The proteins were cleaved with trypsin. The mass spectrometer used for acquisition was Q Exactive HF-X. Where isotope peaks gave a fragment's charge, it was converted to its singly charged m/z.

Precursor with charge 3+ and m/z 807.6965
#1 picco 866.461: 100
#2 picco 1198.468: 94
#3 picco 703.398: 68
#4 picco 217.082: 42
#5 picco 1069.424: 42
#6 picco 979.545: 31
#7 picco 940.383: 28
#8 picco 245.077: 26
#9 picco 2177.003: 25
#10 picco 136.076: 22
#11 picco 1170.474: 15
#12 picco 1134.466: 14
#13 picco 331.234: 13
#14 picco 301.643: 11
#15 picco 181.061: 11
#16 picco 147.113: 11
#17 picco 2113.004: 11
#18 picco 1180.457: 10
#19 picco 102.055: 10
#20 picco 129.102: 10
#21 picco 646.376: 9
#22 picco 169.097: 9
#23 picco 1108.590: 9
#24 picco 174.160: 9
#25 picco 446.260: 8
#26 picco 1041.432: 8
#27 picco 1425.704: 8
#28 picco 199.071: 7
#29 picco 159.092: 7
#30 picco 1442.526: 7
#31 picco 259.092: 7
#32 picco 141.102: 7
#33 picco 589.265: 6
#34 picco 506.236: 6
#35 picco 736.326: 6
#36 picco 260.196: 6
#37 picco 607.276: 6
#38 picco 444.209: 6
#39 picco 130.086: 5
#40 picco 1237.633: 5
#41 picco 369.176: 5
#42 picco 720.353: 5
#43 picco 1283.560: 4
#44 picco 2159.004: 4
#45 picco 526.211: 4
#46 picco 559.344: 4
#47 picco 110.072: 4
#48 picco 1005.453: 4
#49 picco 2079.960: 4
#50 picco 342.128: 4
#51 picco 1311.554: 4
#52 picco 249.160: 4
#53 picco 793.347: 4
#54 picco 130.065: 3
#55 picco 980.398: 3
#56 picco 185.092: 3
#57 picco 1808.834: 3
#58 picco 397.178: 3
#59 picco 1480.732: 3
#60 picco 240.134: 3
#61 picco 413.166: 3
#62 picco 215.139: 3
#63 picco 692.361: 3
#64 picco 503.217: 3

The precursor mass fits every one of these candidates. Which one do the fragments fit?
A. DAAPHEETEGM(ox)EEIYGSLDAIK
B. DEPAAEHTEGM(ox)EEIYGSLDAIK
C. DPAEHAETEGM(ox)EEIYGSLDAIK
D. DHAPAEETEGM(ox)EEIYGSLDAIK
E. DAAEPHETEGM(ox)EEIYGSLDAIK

B. A count of matched b and y ions gives 13 for A, 19 for B, 14 for C, 13 for D and 13 for E.

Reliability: probable, 95%
Interpreted peaks:
102.055	imm. E
110.072	imm. H
129.102	y1-H2O
130.086	y1-NH3
136.076	imm. Y
141.102	int PA-CO
147.113	y1
169.097	int PA
217.082	a2
240.134	int PAA
245.077	b2
259.092	int EE
260.196	y2
331.234	y3
342.128	b3
369.176	int EPAA
413.166	b4
446.260	y4
506.236	int PAAEH
559.344	y5
646.376	y6
703.398	y7
866.461	y8
979.545	y9
980.398	b9
1108.590	y10
1237.633	y11
1442.526	b13
1808.834	y16
2079.960	y19
2113.004	y20-CH4SO
2159.004	y20-H2O
2177.003	y20